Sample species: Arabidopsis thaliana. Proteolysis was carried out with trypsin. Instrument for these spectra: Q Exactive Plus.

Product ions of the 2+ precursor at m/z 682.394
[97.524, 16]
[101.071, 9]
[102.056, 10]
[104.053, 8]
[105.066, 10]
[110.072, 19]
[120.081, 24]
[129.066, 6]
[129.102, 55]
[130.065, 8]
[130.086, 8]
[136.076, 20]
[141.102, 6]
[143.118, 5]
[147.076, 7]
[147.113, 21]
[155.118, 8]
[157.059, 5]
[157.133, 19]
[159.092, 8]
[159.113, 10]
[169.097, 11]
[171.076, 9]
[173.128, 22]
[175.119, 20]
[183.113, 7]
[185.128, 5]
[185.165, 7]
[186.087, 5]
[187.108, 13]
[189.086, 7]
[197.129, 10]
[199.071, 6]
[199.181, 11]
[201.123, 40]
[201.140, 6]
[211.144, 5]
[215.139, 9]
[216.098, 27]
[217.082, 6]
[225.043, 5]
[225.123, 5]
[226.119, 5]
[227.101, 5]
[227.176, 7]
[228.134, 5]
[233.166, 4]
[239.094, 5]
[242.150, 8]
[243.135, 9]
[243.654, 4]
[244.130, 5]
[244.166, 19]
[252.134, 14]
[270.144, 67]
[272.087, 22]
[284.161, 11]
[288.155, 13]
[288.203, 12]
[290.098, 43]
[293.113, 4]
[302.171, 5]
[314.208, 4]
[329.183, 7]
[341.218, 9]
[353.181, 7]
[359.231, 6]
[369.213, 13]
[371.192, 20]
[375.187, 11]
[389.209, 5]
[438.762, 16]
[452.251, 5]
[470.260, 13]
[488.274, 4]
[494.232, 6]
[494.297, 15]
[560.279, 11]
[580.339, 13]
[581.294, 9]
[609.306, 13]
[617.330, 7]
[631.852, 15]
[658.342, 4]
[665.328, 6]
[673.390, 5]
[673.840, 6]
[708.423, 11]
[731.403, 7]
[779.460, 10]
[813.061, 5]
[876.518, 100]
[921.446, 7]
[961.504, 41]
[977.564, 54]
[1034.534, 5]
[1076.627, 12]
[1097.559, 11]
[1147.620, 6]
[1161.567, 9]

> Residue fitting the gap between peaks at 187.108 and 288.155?
The two peaks differ by 101.047; this matches threonine (T), residue mass 101.048.

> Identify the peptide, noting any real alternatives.
VSTVTPATISFLK
Conf.: 0.99
Competing matches: none found

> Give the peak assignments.
120.08 imm(F), 129.10 y_1-H2O, 130.09 y_1-NH3, 147.11 y_1, 159.11 a_2, 169.10 b_2-H2O, 187.11 b_2, 270.14 b_3-H2O, 284.16 TVT-H2O internal, 288.16 b_3, 302.17 TVT internal, 369.21 b_4-H2O, 371.19 TPAT internal, 438.76 y_8++, 470.26 b_5-H2O, 488.27 b_5, 494.30 y_4, 580.34 y_11-H2O++, 617.33 PATISF internal, 673.39 prec-H2O++, 708.42 y_6, 779.46 y_7, 876.52 y_8, 977.56 y_9, 1076.63 y_10

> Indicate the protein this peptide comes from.
Ubiquinone biosynthesis monooxygenase COQ6, mitochondrial (COQ6, A0A5S9XFA2), residues 108 to 120.

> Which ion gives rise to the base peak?
m/z 876.518 is due to y_8, that is, the last 8 residues (PATISFLK), charge 1+.

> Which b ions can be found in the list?
b2, b3 and b5.

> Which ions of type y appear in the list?
y1, y4, y6, y7, y8, y9 and y10.